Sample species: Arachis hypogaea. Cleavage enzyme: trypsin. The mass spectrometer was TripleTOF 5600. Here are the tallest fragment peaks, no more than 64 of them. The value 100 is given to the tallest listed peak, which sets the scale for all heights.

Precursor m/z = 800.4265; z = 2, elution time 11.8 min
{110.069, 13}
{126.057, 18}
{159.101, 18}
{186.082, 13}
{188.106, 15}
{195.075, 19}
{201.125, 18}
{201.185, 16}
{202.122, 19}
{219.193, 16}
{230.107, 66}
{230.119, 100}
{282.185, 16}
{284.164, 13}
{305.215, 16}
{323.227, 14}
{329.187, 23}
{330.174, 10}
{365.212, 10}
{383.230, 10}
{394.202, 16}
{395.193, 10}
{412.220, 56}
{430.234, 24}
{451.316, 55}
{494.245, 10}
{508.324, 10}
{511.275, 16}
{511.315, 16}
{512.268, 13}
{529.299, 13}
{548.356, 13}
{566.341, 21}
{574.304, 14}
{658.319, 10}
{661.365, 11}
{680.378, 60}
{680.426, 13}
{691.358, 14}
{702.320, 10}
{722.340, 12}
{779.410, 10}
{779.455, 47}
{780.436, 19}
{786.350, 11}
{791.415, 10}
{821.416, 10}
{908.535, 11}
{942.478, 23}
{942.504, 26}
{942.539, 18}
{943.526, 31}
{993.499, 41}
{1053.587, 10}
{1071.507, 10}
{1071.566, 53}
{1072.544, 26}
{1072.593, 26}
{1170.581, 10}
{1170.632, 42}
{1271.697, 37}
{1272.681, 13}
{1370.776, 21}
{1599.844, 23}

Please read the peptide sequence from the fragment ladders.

Precursor at m/z 800.4265 and 2+, hence neutral mass 1598.838 Da.

y fragments, read from the C-terminus, starting with one water and one proton (19.018):
y1 451.316: +432.298 = K(+304.21)
y2 566.341: +115.025 = D
y3 680.378: +114.037 = N
y4 779.455: +99.077 = V
y5 942.504: +163.049 = Y
y6 1071.566: +129.062 = E
y7 1170.632: +99.066 = V
y8 1271.697: +101.065 = T
Going from the last y ion to the whole peptide (MH+): 328.15 = unidentified residues

b ions, from the N-terminus, starting at a proton (1.007):
b ion 329.187: +328.180 = unidentified residues
b ion 430.234: +101.047 = T
b ion 529.299: +99.065 = V
b ion 821.416: +292.117 = possibly E + Y

Together the steps give <328.180>TVEYVNDK(+304.21), with each open stretch written as its mass.

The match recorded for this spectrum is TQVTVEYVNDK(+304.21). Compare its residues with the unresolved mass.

- TQV: calculated 328.175, observed 328.180
The whole peptide comes to 1598.846 Da, against 1598.838 measured.

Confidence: 0.99
Annotated peaks:
680.378 → y3
412.220 → b4-H2O
451.316 → y1
1071.566 → y6
779.455 → y4
1170.632 → y7
1271.697 → y8
942.504 → y5
430.234 → b4
329.187 → b3
566.341 → y2
202.122 → a2
305.215 → intact tag
512.268 → b5-NH3
529.299 → b5
791.415 → parent-H2O++
821.416 → b7